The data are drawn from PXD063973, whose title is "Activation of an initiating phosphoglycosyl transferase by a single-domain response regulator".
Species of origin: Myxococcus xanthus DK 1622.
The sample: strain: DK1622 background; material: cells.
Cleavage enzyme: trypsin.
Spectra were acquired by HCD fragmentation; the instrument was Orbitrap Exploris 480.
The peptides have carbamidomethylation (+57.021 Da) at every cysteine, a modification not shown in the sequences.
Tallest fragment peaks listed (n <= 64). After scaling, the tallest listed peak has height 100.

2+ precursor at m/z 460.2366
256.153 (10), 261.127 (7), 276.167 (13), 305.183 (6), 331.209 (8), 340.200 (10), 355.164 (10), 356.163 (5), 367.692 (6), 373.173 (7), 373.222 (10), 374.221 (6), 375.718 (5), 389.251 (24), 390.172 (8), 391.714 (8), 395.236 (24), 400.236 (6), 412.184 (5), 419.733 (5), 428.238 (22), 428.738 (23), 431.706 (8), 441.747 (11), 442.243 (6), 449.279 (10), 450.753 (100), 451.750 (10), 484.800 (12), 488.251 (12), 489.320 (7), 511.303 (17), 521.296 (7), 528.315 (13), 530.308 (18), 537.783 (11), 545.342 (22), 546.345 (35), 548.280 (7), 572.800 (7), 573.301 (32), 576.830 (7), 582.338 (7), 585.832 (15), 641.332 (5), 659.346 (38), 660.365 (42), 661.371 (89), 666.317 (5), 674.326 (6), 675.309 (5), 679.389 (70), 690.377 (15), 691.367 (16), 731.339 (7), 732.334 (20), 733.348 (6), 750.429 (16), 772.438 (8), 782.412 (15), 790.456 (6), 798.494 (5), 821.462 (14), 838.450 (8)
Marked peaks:
530.308	y5
659.346	y6
772.438	y7
261.127	b2
390.172	b3
674.326	b6
641.332	y6-H2O
428.238	p-CH4SO^2
428.738	p-CH4SO^2 M+1
Proposed peptides:
- M[+15.9949]LEGQVAR	0.60
- M[+15.9949]ELGQVAR	0.15
Measured neutral mass: 918.459 Da